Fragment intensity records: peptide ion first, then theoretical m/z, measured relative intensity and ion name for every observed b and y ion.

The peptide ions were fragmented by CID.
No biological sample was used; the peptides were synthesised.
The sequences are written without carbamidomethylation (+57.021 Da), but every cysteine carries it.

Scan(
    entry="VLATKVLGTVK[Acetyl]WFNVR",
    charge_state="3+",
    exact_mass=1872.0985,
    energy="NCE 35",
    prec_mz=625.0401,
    mz_array=[721.378, 830.980, 576.871, 535.299, 725.492, 446.245, 891.484, 388.230, 669.911, 495.780, 612.408, 850.001, 574.814, 213.160, 361.193, 982.630, 743.445, 883.561, 491.818, 800.466, 795.462, 513.340, 546.303, 887.522, 782.513, 274.187, 284.197, 744.938, 1152.735, 442.284, 385.245, 990.552, 363.250, 391.760, 680.890, 268.153, 1338.814],
    intensity_array=[100, 61, 54, 51, 34, 33, 29, 25, 22, 18, 17, 17, 16, 15, 14, 14, 12, 11, 10, 9, 8, 7, 7, 7, 6, 5, 5, 5, 5, 4, 3, 3, 2, 2, 2, 1, 1],
    annotation=["y5+", "y14++", "b11++", "y4+", "b7+", "y6++", "y6+", "y3+", "b12++", "y7++", "b6+", "b15++", "y9++", "b2+", "y5++", "b10+", "b13++", "b9+", "b10++", "b14++", "y13++", "b5+", "y8++", "y15++", "b8+", "y2+", "b3+", "y12++", "b11+", "b9++", "b4+", "y7+", "b7++", "b8++", "y11++", "y4++", "b12+"]
)

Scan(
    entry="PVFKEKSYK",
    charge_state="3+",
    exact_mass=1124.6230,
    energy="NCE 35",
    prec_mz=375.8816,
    mz_array=[465.258, 514.792, 197.128, 490.266, 397.208, 654.346, 391.724, 365.218, 472.292, 525.303, 147.113, 301.171, 310.176, 327.676, 344.197, 782.441, 236.650, 263.155],
    intensity_array=[100, 54, 8, 7, 6, 6, 4, 3, 3, 3, 2, 2, 2, 2, 2, 2, 1, 1],
    annotation=["y7++", "y8++", "b2+", "b8++", "y3+", "y5+", "y6++", "b6++", "b4+", "y4+", "y1+", "b5++", "y2+", "y5++", "b3+", "y6+", "b4++", "y4++"]
)

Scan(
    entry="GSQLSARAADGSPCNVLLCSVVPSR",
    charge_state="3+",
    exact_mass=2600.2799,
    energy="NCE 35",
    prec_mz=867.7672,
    mz_array=[1122.049, 359.204, 1072.515, 458.272, 842.907, 804.403, 750.887, 786.365, 1030.571, 1065.033, 644.373, 979.465, 917.487, 1101.528, 459.247, 1108.549, 557.341, 822.913, 899.449, 957.475, 1014.496, 1022.981, 551.268, 702.360, 736.831, 1129.640, 1170.575, 771.411],
    intensity_array=[100, 35, 22, 20, 19, 16, 15, 15, 11, 11, 10, 9, 8, 6, 5, 5, 4, 4, 4, 4, 4, 4, 2, 2, 2, 2, 2, 1],
    annotation=["b22++", "y3+", "b21++", "y4+", "b17++", "y7+", "y13++", "b16++", "y9+", "y20++", "y6+", "b19++", "y8+", "b12+", "y8++", "y21++", "y5+", "y15++", "b18++", "b10+", "b11+", "b20++", "b12++", "y12++", "b15++", "y10+", "b23++", "b8+"]
)

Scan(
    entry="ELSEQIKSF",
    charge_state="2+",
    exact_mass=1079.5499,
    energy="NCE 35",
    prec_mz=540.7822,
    mz_array=[838.430, 243.134, 458.243, 915.478, 376.203, 166.086, 330.166, 751.398, 828.446, 253.118, 476.261, 311.682, 414.727, 419.719, 459.209, 587.267, 622.356],
    intensity_array=[100, 42, 37, 26, 23, 14, 12, 11, 8, 7, 5, 4, 4, 4, 4, 3, 3],
    annotation=["y7+", "b2+", "b8++", "b8+", "y6++", "y1+", "b3+", "y6+", "b7+", "y2+", "y8++", "y5++", "b7++", "y7++", "b4+", "b5+", "y5+"]
)

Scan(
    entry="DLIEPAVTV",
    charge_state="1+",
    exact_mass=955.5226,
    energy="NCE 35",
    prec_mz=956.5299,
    mz_array=[738.403, 839.451, 486.292, 615.335, 639.335, 471.245, 728.419, 342.202, 568.298, 841.503],
    intensity_array=[100, 58, 37, 10, 8, 3, 3, 1, 1, 1],
    annotation=["b7+", "b8+", "y5+", "y6+", "b6+", "b4+", "y7+", "b3+", "b5+", "y8+"]
)

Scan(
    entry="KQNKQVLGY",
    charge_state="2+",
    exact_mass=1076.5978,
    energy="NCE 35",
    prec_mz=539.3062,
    mz_array=[448.769, 420.259, 411.229, 726.426, 949.510, 239.103, 182.081, 821.452, 839.510, 499.299, 896.531, 475.259, 352.187, 707.409, 451.255, 354.208, 371.204, 579.314, 627.357, 257.161, 363.716, 250.153],
    intensity_array=[100, 48, 47, 33, 31, 29, 26, 25, 25, 22, 19, 16, 13, 12, 10, 9, 9, 9, 9, 5, 5, 4],
    annotation=["b8++", "b7++", "y7++", "b6+", "y8+", "y2+", "y1+", "y7+", "b7+", "b4+", "b8+", "y8++", "y3+", "y6+", "y4+", "y6++", "b3+", "y5+", "b5+", "b2+", "b6++", "b4++"]
)

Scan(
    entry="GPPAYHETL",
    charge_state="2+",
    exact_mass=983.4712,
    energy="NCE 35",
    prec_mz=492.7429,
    mz_array=[830.404, 427.196, 415.706, 464.232, 733.352, 853.384, 155.081, 486.235, 662.314, 623.294, 752.336, 323.171, 233.150, 499.251, 252.134, 376.672, 362.192, 312.150],
    intensity_array=[100, 22, 19, 14, 11, 11, 9, 9, 9, 6, 6, 5, 4, 4, 3, 3, 2, 1],
    annotation=["y7+", "b8++", "y7++", "y8++", "y6+", "b8+", "b2+", "b5+", "y5+", "b6+", "b7+", "b4+", "y2+", "y4+", "b3+", "b7++", "y3+", "b6++"]
)

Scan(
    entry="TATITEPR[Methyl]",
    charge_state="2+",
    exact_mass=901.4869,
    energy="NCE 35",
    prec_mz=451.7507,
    mz_array=[516.278, 730.409, 365.708, 629.362, 387.224, 173.092, 286.187, 415.230, 274.140, 617.314, 488.271, 401.227, 189.135, 315.184, 714.367],
    intensity_array=[100, 79, 68, 38, 35, 27, 26, 26, 18, 13, 11, 7, 5, 2, 1],
    annotation=["y4+", "y6+", "y6++", "y5+", "b4+", "b2+", "y2+", "y3+", "b3+", "b6+", "b5+", "y7++", "y1+", "y5++", "b7+"]
)

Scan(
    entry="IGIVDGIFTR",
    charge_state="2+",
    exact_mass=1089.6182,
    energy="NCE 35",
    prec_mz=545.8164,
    mz_array=[708.367, 807.436, 536.319, 593.341, 423.235, 498.292, 284.197, 383.265, 460.764, 977.541, 668.398, 920.520, 171.113, 175.119, 276.167, 489.274, 555.314, 815.466, 916.514, 404.222, 354.687],
    intensity_array=[100, 86, 53, 53, 31, 31, 28, 17, 17, 13, 11, 11, 10, 8, 7, 6, 3, 3, 3, 2, 1],
    annotation=["y6+", "y7+", "y4+", "y5+", "y3+", "b5+", "b3+", "b4+", "y8++", "y9+", "b7+", "y8+", "b2+", "y1+", "y2+", "y9++", "b6+", "b8+", "b9+", "y7++", "y6++"]
)

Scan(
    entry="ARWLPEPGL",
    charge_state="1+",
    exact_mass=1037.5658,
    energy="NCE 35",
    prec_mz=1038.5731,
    mz_array=[753.404, 527.309, 512.271, 907.478, 414.225, 624.362, 625.356, 811.435],
    intensity_array=[100, 10, 9, 9, 4, 4, 3, 1],
    annotation=["b6+", "b4+", "y5+", "b8+", "b3+", "b5+", "y6+", "y7+"]
)

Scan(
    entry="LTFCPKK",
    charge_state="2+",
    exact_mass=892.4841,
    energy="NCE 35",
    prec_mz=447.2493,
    mz_array=[679.360, 390.707, 780.407, 215.139, 340.183, 372.261, 532.291, 747.386, 147.113, 522.238, 275.208],
    intensity_array=[100, 28, 22, 21, 21, 17, 16, 9, 5, 4, 1],
    annotation=["y5+", "y6++", "y6+", "b2+", "y5++", "y3+", "y4+", "b6+", "y1+", "b4+", "y2+"]
)